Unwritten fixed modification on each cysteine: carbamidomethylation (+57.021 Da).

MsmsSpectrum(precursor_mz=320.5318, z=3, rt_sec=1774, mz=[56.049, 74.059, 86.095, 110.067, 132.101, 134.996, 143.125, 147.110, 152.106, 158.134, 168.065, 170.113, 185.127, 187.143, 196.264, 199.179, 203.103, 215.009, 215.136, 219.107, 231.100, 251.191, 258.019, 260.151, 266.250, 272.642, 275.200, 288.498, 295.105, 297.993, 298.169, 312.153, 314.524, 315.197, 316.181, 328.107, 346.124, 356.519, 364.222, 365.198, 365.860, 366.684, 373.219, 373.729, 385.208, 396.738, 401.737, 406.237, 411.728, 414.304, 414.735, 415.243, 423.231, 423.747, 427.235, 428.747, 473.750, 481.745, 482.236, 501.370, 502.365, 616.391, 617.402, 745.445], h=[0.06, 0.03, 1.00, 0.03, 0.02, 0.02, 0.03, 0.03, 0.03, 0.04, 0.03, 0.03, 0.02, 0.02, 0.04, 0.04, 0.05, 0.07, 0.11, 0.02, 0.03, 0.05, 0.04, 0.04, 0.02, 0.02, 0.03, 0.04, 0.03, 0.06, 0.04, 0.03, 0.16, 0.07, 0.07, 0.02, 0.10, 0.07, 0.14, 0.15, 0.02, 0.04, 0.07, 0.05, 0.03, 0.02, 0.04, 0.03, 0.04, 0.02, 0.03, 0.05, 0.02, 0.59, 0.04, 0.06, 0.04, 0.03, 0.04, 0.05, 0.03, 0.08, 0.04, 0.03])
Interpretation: TIDEKILK
Confidence in the match: 65%
Not ruled out: nothing close
Annotated peaks:
74.06: y1 2+
86.10: imm L/I
147.11: y1
187.14: y3 2+
215.14: b2
251.19: y4 2+
312.15: b3-H2O
314.52: prec-H2O 3+
364.22: y6-H2O 2+
373.22: y6 2+
501.37: y4
745.45: y6

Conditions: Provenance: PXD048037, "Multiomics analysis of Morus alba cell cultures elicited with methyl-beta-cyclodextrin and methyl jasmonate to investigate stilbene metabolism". Sample source (organism): Morus alba. Sample details: material: suspension culture cells; extract: total protein, phenol extraction, tryptic digest; treatment: control (unelicited); time: 72 h. Protein digestion was performed with trypsin. Instrument: 6550 iFunnel Q-TOF LC/MS (fragmentation by CID).